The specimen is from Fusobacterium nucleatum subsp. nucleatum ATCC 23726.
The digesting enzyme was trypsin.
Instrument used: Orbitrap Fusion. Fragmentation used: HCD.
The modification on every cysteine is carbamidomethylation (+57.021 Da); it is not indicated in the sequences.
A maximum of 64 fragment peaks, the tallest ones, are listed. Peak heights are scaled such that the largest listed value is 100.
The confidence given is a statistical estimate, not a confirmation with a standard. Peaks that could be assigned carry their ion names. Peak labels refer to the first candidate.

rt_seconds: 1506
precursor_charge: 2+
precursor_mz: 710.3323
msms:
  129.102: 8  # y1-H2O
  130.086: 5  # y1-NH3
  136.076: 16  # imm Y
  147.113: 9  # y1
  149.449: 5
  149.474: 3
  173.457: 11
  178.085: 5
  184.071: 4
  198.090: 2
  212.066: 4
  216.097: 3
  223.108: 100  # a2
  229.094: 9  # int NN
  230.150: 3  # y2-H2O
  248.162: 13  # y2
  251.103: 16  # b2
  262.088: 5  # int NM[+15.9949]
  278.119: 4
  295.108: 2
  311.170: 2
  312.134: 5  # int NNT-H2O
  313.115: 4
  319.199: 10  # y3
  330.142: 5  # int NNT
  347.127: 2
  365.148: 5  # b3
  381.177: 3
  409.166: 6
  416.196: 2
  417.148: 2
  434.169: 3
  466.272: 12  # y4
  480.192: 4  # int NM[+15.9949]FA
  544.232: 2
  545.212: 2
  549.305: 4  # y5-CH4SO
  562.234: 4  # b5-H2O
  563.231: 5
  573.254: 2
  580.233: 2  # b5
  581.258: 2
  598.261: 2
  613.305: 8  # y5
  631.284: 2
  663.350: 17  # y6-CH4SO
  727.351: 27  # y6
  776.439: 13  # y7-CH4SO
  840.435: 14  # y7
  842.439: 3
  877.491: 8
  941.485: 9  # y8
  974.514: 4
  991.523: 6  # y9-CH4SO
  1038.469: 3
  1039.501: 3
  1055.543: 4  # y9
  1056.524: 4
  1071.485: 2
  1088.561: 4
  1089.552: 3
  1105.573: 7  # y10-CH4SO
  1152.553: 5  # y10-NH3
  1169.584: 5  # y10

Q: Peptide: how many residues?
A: Its length is 12 residues.

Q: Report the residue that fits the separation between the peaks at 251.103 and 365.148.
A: Gap 114.045: asparagine (N), residue mass 114.043.

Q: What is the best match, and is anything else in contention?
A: SYNNTINM[+15.9949]FATK, near certain

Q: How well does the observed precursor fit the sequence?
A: m/z calculated: 710.3323. Resulting error: 0.0 ppm.

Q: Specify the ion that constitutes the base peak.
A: The peak at m/z 223.108 is assigned to a2, which represents the first 2 residues (SY), charge 1+, minus CO.

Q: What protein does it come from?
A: Tryptophan--tRNA ligase (trpS, Q8RGA3), residues 195 to 206.